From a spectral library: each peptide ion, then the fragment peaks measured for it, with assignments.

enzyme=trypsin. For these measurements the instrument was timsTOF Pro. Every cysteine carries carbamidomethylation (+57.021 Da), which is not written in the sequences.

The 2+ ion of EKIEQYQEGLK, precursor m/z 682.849
- [263.137] 37
- [267.105] 14
- [272.134] 15
- [292.128] 23
- [353.212] 32 b3-H2O
- [354.174] 14
- [371.223] 30 b3
- [434.253] 14
- [535.250] 23
- [541.709] 13
- [553.246] 14
- [553.257] 14 b9²⁺
- [568.211] 16
- [574.310] 15 y5
- [584.714] 14
- [586.795] 17
- [595.285] 29
- [596.635] 15
- [597.801] 15
- [611.305] 17
- [618.320] 24 y10²⁺
- [618.833] 21
- [623.825] 40
- [627.306] 14
- [665.326] 31
- [671.792] 13
- [673.844] 100 parent-H2O²⁺
- [675.321] 17
- [694.309] 18
- [737.374] 47 y6
- [773.375] 19 b6-H2O
- [791.384] 20 b6
- [865.429] 50 y7
- [892.430] 13
- [976.445] 17
- [994.471] 87 y8
- [1104.513] 21
- [1104.537] 21
- [1107.548] 48 y9
- [1108.575] 24
ID confidence: high, 99%

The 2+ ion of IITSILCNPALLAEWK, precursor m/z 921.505
- [303.167] 14
- [314.206] 12 SIL internal
- [333.192] 11 y2
- [380.222] 23
- [415.247] 15 b4
- [427.215] 14
- [462.230] 24 y3
- [510.319] 23 b5-H2O
- [512.324] 11
- [528.326] 34 b5
- [529.341] 16
- [533.251] 14
- [533.267] 38 y4
- [558.289] 10
- [575.283] 12
- [584.830] 13
- [596.390] 13
- [605.407] 11
- [608.299] 14
- [642.425] 19
- [646.358] 14 y5
- [728.840] 12
- [735.379] 11
- [754.540] 11
- [757.896] 12 y13²⁺
- [803.437] 18
- [808.413] 17 y14²⁺
- [809.915] 21
- [853.402] 12
- [883.737] 16
- [898.982] 12
- [914.436] 33
- [915.487] 19 b8
- [923.436] 100
- [927.522] 23 y8
- [935.430] 12
- [1041.560] 12 y9
- [1081.520] 12
- [1201.598] 26 y10
- [1315.690] 13
ID confidence: high, 99%

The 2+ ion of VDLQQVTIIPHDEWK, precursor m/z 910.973
- [235.117] 12 PH internal
- [257.123] 10 QQ internal
- [328.185] 10 b3
- [343.154] 12
- [371.209] 12
- [429.161] 15
- [456.243] 14 b4
- [463.222] 12 IPHD internal
- [479.177] 10
- [485.283] 9
- [486.239] 15
- [525.299] 14
- [557.761] 10
- [564.275] 11
- [570.323] 11
- [577.257] 15 y4
- [584.297] 29 b5
- [639.369] 11
- [665.268] 15
- [665.353] 19 b6-H2O
- [669.338] 11
- [683.363] 90 b6
- [703.370] 10
- [767.403] 20
- [780.418] 33
- [784.409] 34 b7
- [787.353] 10
- [806.935] 15
- [811.365] 91 y6
- [812.367] 100
- [859.918] 55
- [871.404] 10
- [873.897] 11
- [879.481] 26 b8-H2O
- [924.446] 61 y7
- [1011.588] 16
- [1038.533] 11
- [1138.565] 21 y9
- [1192.616] 10
- [1238.644] 21
ID confidence: high, 99%